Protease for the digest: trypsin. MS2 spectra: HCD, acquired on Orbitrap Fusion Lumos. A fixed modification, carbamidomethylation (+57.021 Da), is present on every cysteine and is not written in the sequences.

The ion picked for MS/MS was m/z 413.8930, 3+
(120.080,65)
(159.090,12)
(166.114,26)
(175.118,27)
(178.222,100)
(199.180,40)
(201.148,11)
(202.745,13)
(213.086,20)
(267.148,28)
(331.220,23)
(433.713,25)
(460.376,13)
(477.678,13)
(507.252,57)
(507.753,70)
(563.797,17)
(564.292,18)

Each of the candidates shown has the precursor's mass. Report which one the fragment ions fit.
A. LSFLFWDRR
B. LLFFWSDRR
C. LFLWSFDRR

Candidate B, LLFFWSDRR. Matching the b and y ions to the spectrum gives 4 for A, 7 for B and 5 for C.

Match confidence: almost certain, 99%
Identified fragments: [(120.080, "immonium F"), (159.090, "immonium W"), (166.114, "y2^2+"), (175.118, "y1"), (199.180, "a2"), (267.148, "y4^2+"), (331.220, "y2"), (433.713, "y6^2+"), (507.252, "y7^2+"), (507.753, "y7^2+ 13C"), (563.797, "y8^2+")]